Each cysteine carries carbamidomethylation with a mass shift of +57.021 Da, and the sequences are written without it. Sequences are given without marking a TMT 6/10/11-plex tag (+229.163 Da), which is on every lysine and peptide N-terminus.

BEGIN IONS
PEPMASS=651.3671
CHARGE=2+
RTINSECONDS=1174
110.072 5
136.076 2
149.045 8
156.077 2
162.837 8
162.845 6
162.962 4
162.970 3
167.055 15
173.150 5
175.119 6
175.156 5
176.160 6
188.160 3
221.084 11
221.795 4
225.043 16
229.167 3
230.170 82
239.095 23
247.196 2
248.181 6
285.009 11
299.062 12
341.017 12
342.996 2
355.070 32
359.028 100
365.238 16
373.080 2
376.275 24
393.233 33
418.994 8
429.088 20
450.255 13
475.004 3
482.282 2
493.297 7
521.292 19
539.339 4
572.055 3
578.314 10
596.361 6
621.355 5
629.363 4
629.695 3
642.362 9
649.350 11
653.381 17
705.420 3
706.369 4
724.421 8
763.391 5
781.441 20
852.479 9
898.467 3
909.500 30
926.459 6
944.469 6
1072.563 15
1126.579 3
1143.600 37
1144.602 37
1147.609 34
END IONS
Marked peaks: {"cleaved tag": 230.17, "b1": 393.23, "y8": 909.50, "y1": 376.28, "y6": 781.44, "b3": 521.29, "y4": 653.38, "a1": 365.24, "b2": 450.26, "b5": 649.35, "b4": 578.31, "p-H2O++": 642.36, "y7": 852.48, "y5": 724.42, "a3": 493.30, "b8": 926.46, "y3": 596.36, "b7": 763.39, "a5": 621.36, "b6": 706.37, "y2": 539.34, "a8": 898.47, "imm Y": 136.08}
Putative peptide: YGAGAGGYK (confidence 99%)
Monoisotopic mass: 1300.7181 Da
Share of listed intensity explained: 41%
Backbone bonds with an ion: 8 of 8
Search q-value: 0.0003
Precursor neutral mass: 1300.720 Da

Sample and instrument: Derived from Oceanidesulfovibrio marinus. Recorded for this sample: run type: fraction series; strain: CS1; material: cells. The digesting enzyme was trypsin. These are HCD spectra acquired on Q Exactive Plus.